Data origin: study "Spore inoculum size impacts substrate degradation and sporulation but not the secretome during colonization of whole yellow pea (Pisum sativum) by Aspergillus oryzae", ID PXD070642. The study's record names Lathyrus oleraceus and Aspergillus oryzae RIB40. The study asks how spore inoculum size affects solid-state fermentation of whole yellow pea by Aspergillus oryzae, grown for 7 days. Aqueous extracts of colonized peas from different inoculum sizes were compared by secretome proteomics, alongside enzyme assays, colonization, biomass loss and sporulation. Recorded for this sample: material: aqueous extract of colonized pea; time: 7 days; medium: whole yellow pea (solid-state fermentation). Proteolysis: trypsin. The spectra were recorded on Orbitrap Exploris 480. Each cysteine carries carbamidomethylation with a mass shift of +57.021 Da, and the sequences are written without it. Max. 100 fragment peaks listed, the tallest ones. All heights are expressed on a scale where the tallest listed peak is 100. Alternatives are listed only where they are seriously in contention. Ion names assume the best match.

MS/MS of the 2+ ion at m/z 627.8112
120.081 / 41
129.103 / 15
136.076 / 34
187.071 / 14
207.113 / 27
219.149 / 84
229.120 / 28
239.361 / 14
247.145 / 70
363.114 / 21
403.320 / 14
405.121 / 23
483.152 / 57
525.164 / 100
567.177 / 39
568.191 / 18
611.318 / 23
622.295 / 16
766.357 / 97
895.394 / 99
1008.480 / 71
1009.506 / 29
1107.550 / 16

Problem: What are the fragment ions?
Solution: 120.081 is F immonium | 187.071 is int. EG | 219.149 is a2 | 247.145 is b2 | 622.295 is y5 | 766.357 is y7 | 895.394 is y8 | 1008.480 is y9 | 1107.550 is y10

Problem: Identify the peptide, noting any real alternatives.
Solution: FVIEGSSSICR 99%

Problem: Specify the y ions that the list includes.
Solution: y5, y7, y8, y9 and y10.

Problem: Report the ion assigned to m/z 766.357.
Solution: At m/z 766.357: y7, corresponding to the last 7 residues (GSSSICR), charge 1+.

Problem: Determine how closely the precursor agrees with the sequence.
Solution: That is an error of +0.3 ppm, since the calculated m/z is 627.8110.